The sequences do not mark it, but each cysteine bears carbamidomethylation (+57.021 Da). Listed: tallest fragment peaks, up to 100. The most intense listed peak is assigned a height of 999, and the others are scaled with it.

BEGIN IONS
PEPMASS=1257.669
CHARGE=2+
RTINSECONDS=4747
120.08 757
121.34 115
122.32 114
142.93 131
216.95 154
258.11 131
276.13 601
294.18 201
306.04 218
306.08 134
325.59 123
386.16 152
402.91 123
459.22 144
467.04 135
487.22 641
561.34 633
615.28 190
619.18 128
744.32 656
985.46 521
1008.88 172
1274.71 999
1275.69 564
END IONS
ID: [-17.0265]-QDIFQEQLAAIPEFLNIGPLFK
Est. probability: 90%
Elemental formula: C120H180N26O33
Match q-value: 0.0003
Protein match: Coatomer subunit gamma-2 (COPG2, Q9UBF2)
Neutral mass: 2513.323 Da
Residues whose order the peaks leave open: Q1-F4, Q7-L8, A9-I11, P12-I17, G18-L20, F21-K22
Fragment matches:
y2: 294.18
y5: 561.34
y11: 1274.71
b4: 487.22
b5: 615.28
b6: 744.32
b8: 985.46
a4: 459.22
int QE: 258.11
int FQ: 276.13
int QEQ: 386.16
imm. F: 120.08

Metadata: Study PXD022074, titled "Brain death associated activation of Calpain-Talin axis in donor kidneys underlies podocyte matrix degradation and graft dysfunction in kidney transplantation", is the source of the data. Derived from Homo sapiens. Recorded for this sample: run type: fraction series; material: kidney cortex biopsy, pooled; fraction: gel slice 08. Digestion of the proteins employed trypsin. Instrument for these spectra: Q Exactive HF.